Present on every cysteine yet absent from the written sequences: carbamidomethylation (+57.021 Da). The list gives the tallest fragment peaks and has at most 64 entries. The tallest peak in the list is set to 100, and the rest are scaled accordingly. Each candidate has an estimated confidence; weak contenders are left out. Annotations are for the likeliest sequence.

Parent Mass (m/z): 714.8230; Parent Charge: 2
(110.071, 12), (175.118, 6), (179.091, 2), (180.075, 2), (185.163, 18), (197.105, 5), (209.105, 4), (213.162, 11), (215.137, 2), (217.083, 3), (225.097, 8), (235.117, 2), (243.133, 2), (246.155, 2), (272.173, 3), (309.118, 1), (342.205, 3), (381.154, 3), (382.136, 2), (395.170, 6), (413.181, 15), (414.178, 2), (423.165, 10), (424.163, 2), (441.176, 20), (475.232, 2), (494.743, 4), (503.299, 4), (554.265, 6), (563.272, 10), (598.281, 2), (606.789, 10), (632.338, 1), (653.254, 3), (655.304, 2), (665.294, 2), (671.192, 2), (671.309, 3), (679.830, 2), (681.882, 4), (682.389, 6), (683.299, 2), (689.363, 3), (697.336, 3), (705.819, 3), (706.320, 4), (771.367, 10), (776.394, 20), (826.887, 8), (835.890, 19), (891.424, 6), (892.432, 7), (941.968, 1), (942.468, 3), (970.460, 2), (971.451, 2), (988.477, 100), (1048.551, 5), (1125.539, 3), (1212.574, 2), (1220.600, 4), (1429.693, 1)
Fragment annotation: 175.118 -> y1, 503.299 -> y4, 632.338 -> y5, 689.363 -> y6, 776.394 -> y7, 891.424 -> y8, 988.477 -> y9, 494.743 -> y9^2+, 1125.539 -> y10, 563.272 -> y10^2+, 1212.574 -> y11, 606.789 -> y11^2+, 671.309 -> y12^2+, 217.083 -> b2, 441.176 -> b4, 653.254 -> b6, 970.460 -> y9-H2O, 971.451 -> y9-NH3, 554.265 -> y10-H2O^2+, 598.281 -> y11-NH3^2+, 423.165 -> b4-H2O, 413.181 -> a4, 705.819 -> prec-H2O^2+, 706.320 -> prec-NH3^2+, 110.071 -> imm H
Candidate: SESHPDSGEQTVR
Estimated probability: 99%
Modified residues: none
Molecular formula: C56H89N19O25
Error: +2.6 ppm
Intensity explained: 61%
Protein's organism: Homo sapiens
Observed mass: 1427.631 Da

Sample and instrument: Source organism: Homo sapiens. Fragmentation mode: HCD.